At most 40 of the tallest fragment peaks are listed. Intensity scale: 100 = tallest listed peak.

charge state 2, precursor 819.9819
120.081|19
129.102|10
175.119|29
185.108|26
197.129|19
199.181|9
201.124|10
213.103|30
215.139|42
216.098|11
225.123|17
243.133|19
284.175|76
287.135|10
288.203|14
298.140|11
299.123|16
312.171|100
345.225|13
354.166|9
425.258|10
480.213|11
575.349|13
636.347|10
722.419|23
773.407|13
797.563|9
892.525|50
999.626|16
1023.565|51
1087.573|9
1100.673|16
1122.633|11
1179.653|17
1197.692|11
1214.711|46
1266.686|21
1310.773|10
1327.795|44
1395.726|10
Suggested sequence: (+26)-VWINTSDIILIGLR (likely)
Fragment ions: 175.119 y1, 288.203 y2, 345.225 y3, 797.563 y7, 999.626 y9, 1100.673 y10, 1214.711 y11, 1327.795 y12, 312.171 b2, 425.258 b3, 1197.692 y11-NH3, 1310.773 y12-NH3, 284.175 a2, 216.098 NT internal

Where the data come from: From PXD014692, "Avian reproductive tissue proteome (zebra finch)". Source species: Taeniopygia guttata. Sample conditions: run type: fraction series; extract: RIPA buffer protein extract, SDS-PAGE in-gel tryptic digest. The protease here was trypsin. The peptide ions were fragmented by HCD; the mass spectrometer was Q Exactive.